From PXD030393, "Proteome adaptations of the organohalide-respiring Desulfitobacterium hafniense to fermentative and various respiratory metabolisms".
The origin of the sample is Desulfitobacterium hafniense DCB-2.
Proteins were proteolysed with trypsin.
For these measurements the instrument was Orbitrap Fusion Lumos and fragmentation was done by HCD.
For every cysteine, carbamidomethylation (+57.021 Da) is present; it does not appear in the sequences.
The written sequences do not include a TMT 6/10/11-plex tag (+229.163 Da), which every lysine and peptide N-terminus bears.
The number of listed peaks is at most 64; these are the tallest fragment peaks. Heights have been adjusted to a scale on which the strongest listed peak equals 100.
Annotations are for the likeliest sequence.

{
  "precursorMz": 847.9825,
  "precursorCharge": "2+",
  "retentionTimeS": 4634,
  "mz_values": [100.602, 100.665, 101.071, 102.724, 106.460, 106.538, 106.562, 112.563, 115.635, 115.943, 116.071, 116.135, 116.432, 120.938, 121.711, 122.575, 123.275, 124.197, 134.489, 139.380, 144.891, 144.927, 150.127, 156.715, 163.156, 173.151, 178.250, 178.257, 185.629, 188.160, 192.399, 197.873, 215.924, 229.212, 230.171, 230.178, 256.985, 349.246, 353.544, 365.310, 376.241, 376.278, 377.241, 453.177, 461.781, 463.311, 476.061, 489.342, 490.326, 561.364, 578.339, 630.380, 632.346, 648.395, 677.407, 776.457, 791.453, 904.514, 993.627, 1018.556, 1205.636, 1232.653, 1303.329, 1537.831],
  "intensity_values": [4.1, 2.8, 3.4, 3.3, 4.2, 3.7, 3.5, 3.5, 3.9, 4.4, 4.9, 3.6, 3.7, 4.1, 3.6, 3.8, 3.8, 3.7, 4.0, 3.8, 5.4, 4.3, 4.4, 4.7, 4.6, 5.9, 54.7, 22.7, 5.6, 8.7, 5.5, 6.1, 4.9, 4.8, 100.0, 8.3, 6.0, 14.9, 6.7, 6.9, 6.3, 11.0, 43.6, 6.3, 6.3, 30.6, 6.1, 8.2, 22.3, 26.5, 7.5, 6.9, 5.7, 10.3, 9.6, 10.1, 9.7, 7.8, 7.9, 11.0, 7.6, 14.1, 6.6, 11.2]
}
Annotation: 376.28 [y1 +K] | 463.31 [y2 +S] | 578.34 [y3 +D] | 677.41 [y4 +V] | 791.45 [y5 +N] | 1205.64 [y9] | 377.24 [b1 +F] | 490.33 [b2 +L] | 561.36 [b3 +A] | 648.40 [b4 +S] | 776.46 [b5 +Q] | 904.51 [b6 +Q] | 1018.56 [b7 +N] | 1232.65 [b9 +VD] | 630.38 [b4-H2O] | 349.25 [a1] | 101.07 [imm Q] | 230.17 [tag ion]
Sequence: FLASQQNVDSK
Conf.: 99%
Not ruled out: none found
Error: +5.9 ppm
Share of listed intensity explained: 53%
Observed mass: 1693.950 Da
Order not shown by the fragments: none